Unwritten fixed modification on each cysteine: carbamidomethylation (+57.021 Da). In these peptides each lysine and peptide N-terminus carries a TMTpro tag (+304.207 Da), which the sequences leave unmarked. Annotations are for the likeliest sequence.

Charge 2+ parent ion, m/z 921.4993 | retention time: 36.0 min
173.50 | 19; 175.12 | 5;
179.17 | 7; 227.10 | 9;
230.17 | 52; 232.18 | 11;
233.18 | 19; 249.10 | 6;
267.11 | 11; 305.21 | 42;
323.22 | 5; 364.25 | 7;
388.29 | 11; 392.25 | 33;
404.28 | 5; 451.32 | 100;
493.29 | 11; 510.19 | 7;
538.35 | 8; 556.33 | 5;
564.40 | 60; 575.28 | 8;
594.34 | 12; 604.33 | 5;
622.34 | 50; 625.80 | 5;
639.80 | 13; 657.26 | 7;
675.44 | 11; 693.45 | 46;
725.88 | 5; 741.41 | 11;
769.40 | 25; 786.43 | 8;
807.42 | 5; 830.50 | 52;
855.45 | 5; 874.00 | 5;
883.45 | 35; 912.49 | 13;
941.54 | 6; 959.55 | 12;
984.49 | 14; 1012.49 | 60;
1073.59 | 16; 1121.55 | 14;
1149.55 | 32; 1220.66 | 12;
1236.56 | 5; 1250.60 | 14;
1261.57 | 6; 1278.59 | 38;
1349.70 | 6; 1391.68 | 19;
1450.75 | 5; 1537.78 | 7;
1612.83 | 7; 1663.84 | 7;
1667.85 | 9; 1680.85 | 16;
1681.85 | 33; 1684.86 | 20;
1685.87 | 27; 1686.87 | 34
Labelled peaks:
  451.32 y1 +K
  564.40 y2 +L
  693.45 y3 +E
  830.50 y4 +H
  959.55 y5 +E
  1073.59 y6 +N
  1220.66 y7 +F
  1349.70 y8 +E
  1450.75 y9 +T
  725.88 y9^2
  392.25 b1 +S
  493.29 b2 +T
  622.34 b3 +E
  769.40 b4 +F
  883.45 b5 +N
  1012.49 b6 +E
  1149.55 b7 +H
  575.28 b7^2
  1278.59 b8 +E
  639.80 b8^2
  1391.68 b9 +L
  675.44 y3-18
  941.54 y5-18
  604.33 b3-18
  1261.57 b8-17
  364.25 a1
  594.34 a3
  741.41 a4
  855.45 a5
  984.49 a6
  1121.55 a7
  1250.60 a8
  912.49 precursor-18^2
  249.10 int. EH-18
  267.11 int. EH
  510.19 int. NEHE
  305.21 tag ion
Likeliest peptide: STEFNEHELK
Match confidence: 99%
PTMs: only the fixed ones; Elemental formula: C69[13C]14H130N16[15N]4O26; Mass error: +1.3 ppm; Explained intensity: 70%; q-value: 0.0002; Species: Rattus norvegicus

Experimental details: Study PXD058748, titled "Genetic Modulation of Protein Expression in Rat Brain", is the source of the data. Sample source (organism): Rattus norvegicus. Recorded for this sample: material: whole brain. Proteolytic enzyme: trypsin. Mass spectrometer: Orbitrap Fusion. Fragmentation method: HCD.